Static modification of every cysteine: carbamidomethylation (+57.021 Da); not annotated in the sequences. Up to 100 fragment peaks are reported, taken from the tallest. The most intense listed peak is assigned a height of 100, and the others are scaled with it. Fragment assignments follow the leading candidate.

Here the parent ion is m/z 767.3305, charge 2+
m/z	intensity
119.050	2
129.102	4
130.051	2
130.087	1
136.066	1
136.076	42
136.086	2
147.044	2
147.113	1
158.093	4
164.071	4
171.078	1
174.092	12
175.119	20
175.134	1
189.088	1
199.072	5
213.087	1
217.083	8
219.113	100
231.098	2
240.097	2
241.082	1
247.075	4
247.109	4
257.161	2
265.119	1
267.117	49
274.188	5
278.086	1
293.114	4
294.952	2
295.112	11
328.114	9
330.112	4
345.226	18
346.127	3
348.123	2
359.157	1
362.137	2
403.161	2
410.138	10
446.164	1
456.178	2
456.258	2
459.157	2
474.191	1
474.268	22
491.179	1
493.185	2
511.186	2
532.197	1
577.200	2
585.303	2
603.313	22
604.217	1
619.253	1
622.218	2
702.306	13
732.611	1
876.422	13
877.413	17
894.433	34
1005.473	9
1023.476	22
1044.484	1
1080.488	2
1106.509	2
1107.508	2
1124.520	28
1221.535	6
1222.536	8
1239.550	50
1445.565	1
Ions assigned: 136.076 (Imm-Y) | 158.093 (y_1-NH3) | 175.119 (y_1) | 189.088 (internal-DT-CO) | 199.072 (internal-DT-H2O) | 213.087 (internal-TE-H2O) | 217.083 (internal-DT) | 231.098 (internal-TE) | 247.075 (internal-MD) | 257.161 (y_2-NH3) | 265.119 (internal-YE-CO) | 267.117 (a_2) | 274.188 (y_2) | 293.114 (internal-YE) | 295.112 (b_2) | 328.114 (internal-DTE-H2O) | 330.112 (internal-MDT-H2O) | 345.226 (y_3) | 346.127 (internal-DTE) | 348.123 (internal-MDT) | 359.157 (internal-TEQ) | 410.138 (b_3) | 456.258 (y_4-H2O) | 474.268 (y_4) | 511.186 (b_4) | 585.303 (y_5-H2O) | 603.313 (y_5) | 622.218 (b_5-H2O) | 876.422 (y_7-H2O) | 877.413 (y_7-NH3) | 894.433 (y_7) | 1005.473 (y_8-H2O) | 1023.476 (y_8) | 1106.509 (y_9-H2O) | 1107.508 (y_9-H2O M+1) | 1124.520 (y_9) | 1221.535 (y_10-H2O) | 1222.536 (y_10-H2O M+1) | 1239.550 (y_10)
Peptide: YMDTEQYEEAVR - high
Monoisotopic mass: 1532.6453 Da
Error: +0.7 ppm
Explained intensity: 71%
Cleavages seen: 9 of 11
Protein match: DnaJ homolog subfamily C member 7 (DNAJC7, Q99615)
Protein positions: 338-349
Stretches of unproven order: Y1-M2, Q6-Y7

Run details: The sample was obtained from Homo sapiens. Fragmentation technique: HCD.